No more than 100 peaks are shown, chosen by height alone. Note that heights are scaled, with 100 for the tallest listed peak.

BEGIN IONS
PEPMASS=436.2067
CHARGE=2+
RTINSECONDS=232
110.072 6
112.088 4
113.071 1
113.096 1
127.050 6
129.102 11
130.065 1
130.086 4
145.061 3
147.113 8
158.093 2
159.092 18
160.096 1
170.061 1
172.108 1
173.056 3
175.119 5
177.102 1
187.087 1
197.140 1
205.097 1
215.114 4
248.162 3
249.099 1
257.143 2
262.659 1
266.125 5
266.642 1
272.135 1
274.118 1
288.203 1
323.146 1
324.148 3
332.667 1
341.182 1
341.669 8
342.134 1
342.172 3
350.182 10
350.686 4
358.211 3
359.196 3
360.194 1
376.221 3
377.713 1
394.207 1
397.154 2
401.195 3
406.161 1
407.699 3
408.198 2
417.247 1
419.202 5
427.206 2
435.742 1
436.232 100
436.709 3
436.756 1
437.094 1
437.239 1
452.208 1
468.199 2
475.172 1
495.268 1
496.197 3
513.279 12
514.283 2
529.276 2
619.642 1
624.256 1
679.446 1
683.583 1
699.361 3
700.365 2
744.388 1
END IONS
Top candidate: GDWHQTK (prob. 99%)
Chemical formula: C38H54N12O12 | Error: +0.5 ppm | Backbone bonds with an ion: 6 of 6 | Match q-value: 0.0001 | Measured neutral mass: 870.399 Da | Order taken from the database: none
Annotated peaks:
| m/z | ion |
|---|---|
| 159.092 | W immonium |
| 513.279 | y4+ |
| 129.102 | y1-H2O+ |
| 350.182 | y5++ |
| 341.669 | y5-NH3++ |
| 147.113 | y1+ |
| 110.072 | H immonium |
| 266.125 | HQ internal |
| 130.086 | y1-NH3+ |
| 350.686 | y5++ isotope |
| 359.196 | y3-NH3+ |
| 376.221 | y3+ |
| 173.056 | b2+ |
| 407.699 | y6++ |
| 248.162 | y2+ |
| 699.361 | y5+ |
| 358.211 | y3-H2O+ |
| 145.061 | a2+ |
| 342.172 | y5-NH3++ isotope |
| 324.148 | WH internal |
| 496.197 | b4+ |
| 468.199 | a4+ |
| 427.206 | p-H2O++ |
| 257.143 | y4++ |
| 408.198 | y6++ isotope |
| 514.283 | y4+ isotope |
| 700.365 | y5+ isotope |
| 452.208 | WHQ internal |
| 495.268 | y4-H2O+ |
| 160.096 | W immonium isotope |
| 624.256 | b5+ |
| 341.182 | y5-H2O++ |

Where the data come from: The sample material stems from Marchantia polymorpha. The sample: run type: fraction series; material: thallus with rhizoids; pooled conditions: Tak-1, Tak-2, Mpfer-1, Mpmri-1; extract: strong cation exchange fractionation; fraction: SCX fraction 8. Cleaved with trypsin. Peptides were fragmented with HCD and the spectra were recorded on Q Exactive Plus.